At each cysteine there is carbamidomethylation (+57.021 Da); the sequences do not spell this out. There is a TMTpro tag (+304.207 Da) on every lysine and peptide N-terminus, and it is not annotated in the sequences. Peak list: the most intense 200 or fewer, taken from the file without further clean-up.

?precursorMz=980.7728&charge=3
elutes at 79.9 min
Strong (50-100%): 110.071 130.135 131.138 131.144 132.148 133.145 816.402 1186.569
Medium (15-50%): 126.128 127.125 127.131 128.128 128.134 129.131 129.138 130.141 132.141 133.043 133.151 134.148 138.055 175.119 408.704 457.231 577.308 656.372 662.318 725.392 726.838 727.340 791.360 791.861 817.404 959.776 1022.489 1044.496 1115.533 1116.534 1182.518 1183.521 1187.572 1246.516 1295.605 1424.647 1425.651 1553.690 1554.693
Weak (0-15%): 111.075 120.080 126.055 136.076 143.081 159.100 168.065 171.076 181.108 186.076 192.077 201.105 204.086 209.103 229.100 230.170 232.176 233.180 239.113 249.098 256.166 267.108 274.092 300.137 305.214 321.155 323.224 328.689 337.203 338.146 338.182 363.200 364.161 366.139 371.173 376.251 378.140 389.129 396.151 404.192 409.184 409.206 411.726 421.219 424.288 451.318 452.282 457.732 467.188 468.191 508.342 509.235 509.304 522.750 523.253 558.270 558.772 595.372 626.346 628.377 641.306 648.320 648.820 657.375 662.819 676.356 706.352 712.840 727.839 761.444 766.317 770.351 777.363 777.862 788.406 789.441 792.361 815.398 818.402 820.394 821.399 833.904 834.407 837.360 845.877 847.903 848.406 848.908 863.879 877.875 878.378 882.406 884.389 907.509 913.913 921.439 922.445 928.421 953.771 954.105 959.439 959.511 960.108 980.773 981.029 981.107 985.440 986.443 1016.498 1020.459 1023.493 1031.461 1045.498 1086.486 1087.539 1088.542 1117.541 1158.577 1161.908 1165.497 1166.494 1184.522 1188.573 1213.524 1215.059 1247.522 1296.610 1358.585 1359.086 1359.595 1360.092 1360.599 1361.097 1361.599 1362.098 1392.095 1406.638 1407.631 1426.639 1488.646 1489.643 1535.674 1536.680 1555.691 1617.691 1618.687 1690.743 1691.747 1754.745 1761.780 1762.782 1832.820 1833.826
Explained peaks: 175.119 y1 +R, 338.182 y2 +Y, 641.306 y5 +GVM(+15.99), 321.155 y5^2, 770.351 y6 +E, 884.389 y7 +N, 985.440 y8 +T, 1086.486 y9 +T, 1246.516 y10 +C, 1359.595 y11 +I, 1488.646 y12 +E, 1617.691 y13 +E, 1754.745 y14 +H, 877.875 y14^2, 452.282 b1 +F, 509.304 b2 +G, 656.372 b3 +F, 816.402 b4 +C, 1044.496 b6 +PM, 1115.533 b7 +A, 1186.569 b8 +A, 662.318 b9^2 +H, 726.838 b10^2 +E, 791.360 b11^2 +E, 847.903 b12^2 +I, 421.219 y3-64, 577.308 y5-64, 706.352 y6-64, 820.394 y7-64, 921.439 y8-64, 1022.489 y9-64, 1182.518 y10-64, 1295.605 y11-64, 1424.647 y12-64, 1553.690 y13-64, 1690.743 y14-64, 845.877 y14-64^2, 1761.780 y15-64, 1832.820 y16-64, 424.288 a1, 628.377 a3, 788.406 a4, 1016.498 a6, 1087.539 a7, 1158.577 a8, 959.439 precursor-64^3, 980.773 precursor^3, 143.081 internal-AA, 181.108 internal-AH-28, 201.105 internal-PM-28, 209.103 internal-AH, 229.100 internal-PM, 239.113 internal-HE-28, 249.098 internal-HE-18, 267.108 internal-HE, 300.137 internal-PMA, 338.146 internal-AHE, 371.173 internal-PMAA, 378.140 internal-HEE-18, 389.129 internal-CPM, 396.151 internal-HEE, 409.184 internal-AAHE, 467.188 internal-AHEE, 509.235 internal-HEEI, 110.071 Imm-H, 120.080 Imm-F, 133.043 Imm-C(cam), 136.076 Imm-Y, 305.214 cleaved tag, 126.128 tag reporter, 127.125 tag reporter, 127.131 tag reporter, 128.128 tag reporter, 128.134 tag reporter, 129.131 tag reporter, 129.138 tag reporter, 130.135 tag reporter, 130.141 tag reporter, 131.138 tag reporter, 131.144 tag reporter, 132.141 tag reporter, 132.148 tag reporter, 133.145 tag reporter, 133.151 tag reporter, 134.148 tag reporter, 111.075 Imm-H M+1, 468.191 internal-AHEE M+1, 657.375 b3 M+1, 662.819 b9^2 M+1, 727.340 b10^2 M+1, 727.839 b10^2 M+2, 791.861 b11^2 M+1, 792.361 b11^2 M+2, 817.404 b4 M+1, 818.402 b4 M+2, 821.399 y7-64 M+1, 848.406 b12^2 M+1, 848.908 b12^2 M+2, 878.378 y14^2 M+1, 922.445 y8-64 M+1, 959.776 precursor-64^3 M+1, 960.108 precursor-64^3 M+2, 981.107 precursor^3 M+1, 986.443 y8 M+1, 1023.493 y9-64 M+1, 1045.498 b6 M+1, 1088.542 a7 M+1, 1116.534 b7 M+1, 1117.541 b7 M+2, 1183.521 y10-64 M+1, 1184.522 y10-64 M+2, 1187.572 b8 M+1, 1188.573 b8 M+2, 1247.522 y10 M+1, 1296.610 y11-64 M+1, 1360.599 y11 M+1, 1361.599 y11 M+2, 1425.651 y12-64 M+1, 1489.643 y12 M+1, 1554.693 y13-64 M+1, 1555.691 y13-64 M+2, 1618.687 y13 M+1, 1691.747 y14-64 M+1, 1762.782 y15-64 M+1, 1833.826 y16-64 M+1
Top candidate: FGFCPMAAHEEICTTNEGVM(+15.99)YR, 0.99
Elemental formula: C120[13C]7H191N31[15N]2O39S4
Precursor error: -2.4 ppm
Protein match: Fibronectin (FN1, P02751)
Species: Homo sapiens
Measured neutral mass: 2939.297 Da

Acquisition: The sample was prepared from Homo sapiens. Proteolytic enzyme: trypsin. Measured on Orbitrap Exploris 480 (HCD).